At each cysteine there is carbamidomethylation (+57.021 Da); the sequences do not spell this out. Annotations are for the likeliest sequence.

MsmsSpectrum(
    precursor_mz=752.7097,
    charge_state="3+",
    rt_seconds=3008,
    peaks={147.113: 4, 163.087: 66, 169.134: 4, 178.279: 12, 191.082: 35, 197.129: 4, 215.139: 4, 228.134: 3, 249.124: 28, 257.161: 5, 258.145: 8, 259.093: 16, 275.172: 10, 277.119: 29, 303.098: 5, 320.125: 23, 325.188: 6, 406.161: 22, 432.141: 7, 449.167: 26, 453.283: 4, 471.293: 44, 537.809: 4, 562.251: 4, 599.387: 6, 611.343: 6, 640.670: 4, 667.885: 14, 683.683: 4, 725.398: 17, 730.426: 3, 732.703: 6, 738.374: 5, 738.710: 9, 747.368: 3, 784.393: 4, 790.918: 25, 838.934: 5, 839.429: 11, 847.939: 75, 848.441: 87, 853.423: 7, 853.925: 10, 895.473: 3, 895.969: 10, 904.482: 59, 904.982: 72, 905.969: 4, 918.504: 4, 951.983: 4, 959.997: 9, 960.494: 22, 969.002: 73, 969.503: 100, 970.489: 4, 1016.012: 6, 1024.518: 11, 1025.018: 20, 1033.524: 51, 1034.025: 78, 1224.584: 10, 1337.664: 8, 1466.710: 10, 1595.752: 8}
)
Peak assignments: 147.11 (y1), 163.09 (a1), 169.13 (internal PV-CO), 191.08 (b1), 197.13 (internal PV), 228.13 (internal LN), 257.16 (y2-H2O), 258.15 (y2-NH3), 259.09 (internal EE), 275.17 (y2), 320.13 (b2), 325.19 (internal PVQ), 449.17 (b3), 453.28 (y4-H2O), 471.29 (y4), 537.81 (y9(2+)), 562.25 (b4), 599.39 (y5), 611.34 (y10(2+)), 667.89 (y11(2+)), 725.40 (y12(2+)), 730.43 (y6), 790.92 (y13(2+)), 838.93 (y14-H2O(2+)), 839.43 (y14-NH3(2+)), 847.94 (y14(2+)), 848.44 (y14(2+) M+1), 895.47 (y15-H2O(2+)), 895.97 (y15-NH3(2+)), 904.48 (y15(2+)), 904.98 (y15(2+) M+1), 918.50 (y8), 960.00 (y16-H2O(2+)), 960.49 (y16-NH3(2+)), 969.00 (y16(2+)), 969.50 (y16(2+) M+1), 1024.52 (y17-H2O(2+)), 1025.02 (y17-NH3(2+)), 1033.52 (y17(2+)), 1034.03 (y17(2+) M+1)
Rank 1: (carb)-FEELNMDLFRSTMKPVQK
Confidence: 85%
Other possibilities: another sequence or form (15%)
Mods: carbamylation on the N-terminus
Elemental formula: C99H158N26O30S2
Calculated mass: 2255.1079 Da
Precursor mass error: -0.3 ppm
Share of listed intensity explained: 83%
Bond coverage: 15 of 17
Neutral mass: 2255.107 Da
Stretches of unproven order: S11-T12, P15-V16

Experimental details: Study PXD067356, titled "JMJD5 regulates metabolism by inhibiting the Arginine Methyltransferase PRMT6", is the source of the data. Species in the dataset: Homo sapiens and Mus musculus. Sample conditions: genotype: JMJD5 wild type. Digested with trypsin. How were the spectra acquired? On Orbitrap Fusion Lumos, using HCD.